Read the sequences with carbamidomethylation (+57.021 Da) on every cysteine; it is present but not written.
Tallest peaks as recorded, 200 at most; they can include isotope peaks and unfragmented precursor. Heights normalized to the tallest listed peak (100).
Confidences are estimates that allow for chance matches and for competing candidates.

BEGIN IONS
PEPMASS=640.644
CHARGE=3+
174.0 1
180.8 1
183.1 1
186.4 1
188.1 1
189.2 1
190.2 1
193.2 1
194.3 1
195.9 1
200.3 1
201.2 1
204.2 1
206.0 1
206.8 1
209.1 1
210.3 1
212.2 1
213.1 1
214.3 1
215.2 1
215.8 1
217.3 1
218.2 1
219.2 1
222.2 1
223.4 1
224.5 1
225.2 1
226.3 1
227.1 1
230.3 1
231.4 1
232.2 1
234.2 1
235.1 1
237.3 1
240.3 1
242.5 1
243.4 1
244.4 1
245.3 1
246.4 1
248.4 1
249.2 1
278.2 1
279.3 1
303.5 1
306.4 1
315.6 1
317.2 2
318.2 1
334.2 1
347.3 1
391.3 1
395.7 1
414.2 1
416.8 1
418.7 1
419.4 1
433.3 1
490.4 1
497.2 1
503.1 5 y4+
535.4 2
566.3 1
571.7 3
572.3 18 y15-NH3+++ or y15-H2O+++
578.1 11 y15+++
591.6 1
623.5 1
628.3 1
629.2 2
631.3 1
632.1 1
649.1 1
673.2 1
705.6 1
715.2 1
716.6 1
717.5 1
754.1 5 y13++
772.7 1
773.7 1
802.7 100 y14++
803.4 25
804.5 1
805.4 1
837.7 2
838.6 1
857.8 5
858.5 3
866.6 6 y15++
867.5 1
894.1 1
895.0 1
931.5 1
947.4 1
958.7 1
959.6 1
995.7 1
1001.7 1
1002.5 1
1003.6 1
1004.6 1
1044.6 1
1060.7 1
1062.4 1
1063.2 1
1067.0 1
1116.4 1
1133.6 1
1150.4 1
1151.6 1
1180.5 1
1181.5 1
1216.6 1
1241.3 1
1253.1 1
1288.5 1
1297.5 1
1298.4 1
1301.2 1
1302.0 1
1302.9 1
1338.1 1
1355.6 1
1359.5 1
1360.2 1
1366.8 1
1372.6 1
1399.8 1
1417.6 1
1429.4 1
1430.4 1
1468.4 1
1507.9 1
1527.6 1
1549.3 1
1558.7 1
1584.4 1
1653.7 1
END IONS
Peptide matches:
1. GMQPPIDETFTAEAEKR - probable
PTMs: none | Calculated monoisotopic mass: 1918.9095 Da | Explained intensity: 71% | Bond coverage: 4 of 16 | Source protein: Ferredoxin--NADP reductase (petH, P31973) | Position in protein: 364-380 | Precursor neutral mass: 1918.910 Da

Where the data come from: Species in the dataset: Synechococcus sp. and Picosynechococcus sp. PCC 7002. Conditions of this sample: strain: PCC 7002; material: cells; medium: A+ medium, 37 °C, continuous light; treatment: biotin-phenol 2.5 mM 30 min then H2O2 10 mM 1 min (APEX2 labelling); extract: streptavidin enrichment of biotinylated proteins, on-bead trypsin digest. Digestion protease: trypsin. Measured on Q Exactive HF-X. Expect fragment mass errors of up to 0.5 m/z.